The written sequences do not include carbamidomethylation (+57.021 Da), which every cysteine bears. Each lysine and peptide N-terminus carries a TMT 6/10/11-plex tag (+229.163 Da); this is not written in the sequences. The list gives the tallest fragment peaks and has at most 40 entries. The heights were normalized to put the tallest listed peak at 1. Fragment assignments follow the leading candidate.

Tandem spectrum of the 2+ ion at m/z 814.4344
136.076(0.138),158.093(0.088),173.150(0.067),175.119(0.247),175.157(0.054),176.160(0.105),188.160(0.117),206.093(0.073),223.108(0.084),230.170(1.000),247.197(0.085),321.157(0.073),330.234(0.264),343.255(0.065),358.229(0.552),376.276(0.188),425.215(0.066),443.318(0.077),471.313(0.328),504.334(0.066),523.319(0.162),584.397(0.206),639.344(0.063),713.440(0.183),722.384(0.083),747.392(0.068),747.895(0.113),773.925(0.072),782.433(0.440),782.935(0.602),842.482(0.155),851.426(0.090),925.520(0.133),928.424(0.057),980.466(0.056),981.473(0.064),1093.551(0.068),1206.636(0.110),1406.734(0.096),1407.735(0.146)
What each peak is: y1 = 175.119; y3 = 425.215; y5 = 639.344; b1 = 358.229; b2 = 471.313; b3 = 584.397; b4 = 713.440; b5 = 842.482; y1-NH3 = 158.093; y2-NH3 = 321.157; y6-CH4SO = 722.384; y7-CH4SO = 851.426; y8-CH4SO = 980.466; y9-CH4SO = 1093.551; y10-CH4SO = 1206.636; b6-CH4SO = 925.520; a1 = 330.234; a2 = 443.318; p-CH4SO 2+ = 782.433; immonium Y = 136.076; tag ion = 230.170; p-CH4SO 2+ isotope = 782.935; y8-CH4SO isotope = 981.473
Best match: QLLEEM(+15.99)LTSYR, probability 99%
Formula: C68[13C]4H119N16[15N]O23S | Error: +3.2 ppm | Intensity explained: 76% | Bond coverage: 8 of 10 | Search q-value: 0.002 | Species: Mus musculus | Measured neutral mass: 1626.854 Da | Residues whose order the peaks leave open: L7-T8, S9-Y10

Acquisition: The biological source of the sample is Mus musculus. Experimental condition: strain: C57BL/6 background; material: tibialis anterior muscle; health: mixed: healthy and Duchenne muscular dystrophy models; time: 16 weeks of age; multiplexed genotypes: wild type, mdx, mdx52 (3 mice each); fraction: IEF fraction 50. For digestion, trypsin was used. Spectra were acquired by HCD fragmentation; the instrument was Q Exactive.